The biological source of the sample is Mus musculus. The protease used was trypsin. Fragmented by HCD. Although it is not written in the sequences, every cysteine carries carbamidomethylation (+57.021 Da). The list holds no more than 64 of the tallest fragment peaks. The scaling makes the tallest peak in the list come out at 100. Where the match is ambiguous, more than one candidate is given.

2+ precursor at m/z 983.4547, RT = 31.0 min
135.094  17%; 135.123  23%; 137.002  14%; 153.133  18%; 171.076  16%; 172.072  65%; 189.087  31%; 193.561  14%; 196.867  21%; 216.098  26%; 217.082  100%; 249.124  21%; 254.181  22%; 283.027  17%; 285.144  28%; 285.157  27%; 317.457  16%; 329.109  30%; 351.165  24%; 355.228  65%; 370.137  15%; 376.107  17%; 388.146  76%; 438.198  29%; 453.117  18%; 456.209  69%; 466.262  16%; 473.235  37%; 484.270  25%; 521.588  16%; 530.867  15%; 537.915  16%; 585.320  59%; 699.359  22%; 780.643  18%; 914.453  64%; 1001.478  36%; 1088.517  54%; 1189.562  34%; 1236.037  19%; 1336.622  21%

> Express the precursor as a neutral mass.
The expression (m/z − 1.00728) × 2 evaluates to 1964.895 Da.

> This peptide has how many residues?
The peptide has 19 residues.

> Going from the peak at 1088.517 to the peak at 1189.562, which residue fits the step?
The interval measures 101.045 and matches threonine (T), residue mass 101.048.

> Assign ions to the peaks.
217.082 b2; 388.146 b4; 355.228 y3; 172.072 int(NG); 914.453 y9; 585.320 y5; 1088.517 y11; 1001.478 y10; 1189.562 y12; 189.087 a2; 285.157 int(NGL); 216.098 int(NT); 484.270 y4; 135.123 y1-H2O; 699.359 y6; 254.181 y2; 249.124 int(FT); 1336.622 y13; 153.133 y1; 466.262 y4-H2O; 370.137 b4-H2O

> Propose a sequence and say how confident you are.
SENGLEFTSSGSANTETTK[+6.0201] [confident]